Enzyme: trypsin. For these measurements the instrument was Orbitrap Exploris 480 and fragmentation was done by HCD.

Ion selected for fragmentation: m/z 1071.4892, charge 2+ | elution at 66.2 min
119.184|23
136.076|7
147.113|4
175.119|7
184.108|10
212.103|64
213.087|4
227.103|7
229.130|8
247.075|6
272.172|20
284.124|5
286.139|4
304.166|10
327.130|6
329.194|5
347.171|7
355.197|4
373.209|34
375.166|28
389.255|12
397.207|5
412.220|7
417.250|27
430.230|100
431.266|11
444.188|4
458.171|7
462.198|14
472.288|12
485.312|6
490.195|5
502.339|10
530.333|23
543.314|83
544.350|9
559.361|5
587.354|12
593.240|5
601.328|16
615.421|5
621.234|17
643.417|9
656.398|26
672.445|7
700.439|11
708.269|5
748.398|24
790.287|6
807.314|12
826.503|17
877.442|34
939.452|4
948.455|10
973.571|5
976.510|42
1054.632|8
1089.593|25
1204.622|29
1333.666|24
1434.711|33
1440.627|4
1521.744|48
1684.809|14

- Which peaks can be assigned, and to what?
  y1 (175.119), y2 (272.172), y4 (472.288), y5 (601.328), y6 (748.398), y7 (877.442), y8 (976.510), y9 (1089.593), y10 (1204.622), y11 (1333.666), y12 (1434.711), y13 (1521.744), y14 (1684.809), y16++ (948.455), b2 (247.075), b4 (458.171), b5 (621.234), b6 (708.269), y16-H2O++ (939.452), a5 (593.240), int(DPN) (327.130), int(PNY) (375.166), int(PNYS) (462.198), int(DPNY) (490.195), immonium Y (136.076)

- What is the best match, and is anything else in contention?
  MDPNYSTEDIVEFEVTPR
Match probability: 0.99

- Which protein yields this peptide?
  Transcription termination/antitermination protein NusA (nusA, A0A857DFZ6), residues 83 to 100.

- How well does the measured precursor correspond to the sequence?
  The theoretical m/z is 1071.4884, which gives an error of +0.7 ppm.